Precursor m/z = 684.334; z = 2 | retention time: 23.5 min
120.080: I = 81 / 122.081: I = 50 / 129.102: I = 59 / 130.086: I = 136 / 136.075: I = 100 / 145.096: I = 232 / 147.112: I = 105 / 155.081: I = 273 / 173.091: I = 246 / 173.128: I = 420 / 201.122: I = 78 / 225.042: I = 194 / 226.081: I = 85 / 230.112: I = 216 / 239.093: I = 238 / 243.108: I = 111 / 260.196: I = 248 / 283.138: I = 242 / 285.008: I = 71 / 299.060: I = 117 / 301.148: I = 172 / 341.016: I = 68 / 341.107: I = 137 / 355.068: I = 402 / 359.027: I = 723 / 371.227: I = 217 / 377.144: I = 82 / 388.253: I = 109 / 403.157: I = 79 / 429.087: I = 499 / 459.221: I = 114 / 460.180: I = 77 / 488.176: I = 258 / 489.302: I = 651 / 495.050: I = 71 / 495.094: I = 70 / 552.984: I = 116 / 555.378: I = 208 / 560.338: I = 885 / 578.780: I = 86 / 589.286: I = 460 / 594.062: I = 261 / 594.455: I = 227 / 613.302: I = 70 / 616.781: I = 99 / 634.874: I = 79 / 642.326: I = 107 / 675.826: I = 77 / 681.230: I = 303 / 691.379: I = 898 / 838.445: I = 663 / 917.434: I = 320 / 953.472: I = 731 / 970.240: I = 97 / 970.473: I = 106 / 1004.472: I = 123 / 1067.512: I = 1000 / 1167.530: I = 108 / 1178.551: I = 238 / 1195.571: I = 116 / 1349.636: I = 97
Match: ATQNDFMATQLK
Posterior probability: 0.99
Mods: none
Molecular formula: C58H94N16O20S
Monoisotopic mass: 1366.6551 Da
Share of listed intensity explained: 56%
Bond coverage: 10 of 11
Precursor neutral mass: 1366.653 Da
Assignments: 147.112 [y1]; 260.196 [y2]; 388.253 [y3]; 489.302 [y4]; 560.338 [y5]; 691.379 [y6]; 838.445 [y7]; 953.472 [y8]; 1067.512 [y9]; 1195.571 [y10]; 173.091 [b2]; 301.148 [b3]; 129.102 [y1-H2O]; 130.086 [y1-NH3]; 371.227 [y3-NH3]; 1178.551 [y10-NH3]; 589.286 [y10-H2O(2+)]; 155.081 [b2-H2O]; 283.138 [b3-H2O]; 145.096 [a2]; 230.112 [int TQ]; 243.108 [int QN]; 377.144 [int NDF]; 120.080 [immonium F]

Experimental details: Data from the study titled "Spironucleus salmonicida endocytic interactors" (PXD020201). Sample: Spironucleus salmonicida. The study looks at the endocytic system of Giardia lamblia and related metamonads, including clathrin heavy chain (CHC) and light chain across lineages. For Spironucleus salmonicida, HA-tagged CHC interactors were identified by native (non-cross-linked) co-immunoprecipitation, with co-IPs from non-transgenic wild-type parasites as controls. Sample details: extract: native anti-HA co-immunoprecipitation eluate. Protease for the digest: trypsin. The mass spectrometer was Orbitrap Fusion Lumos.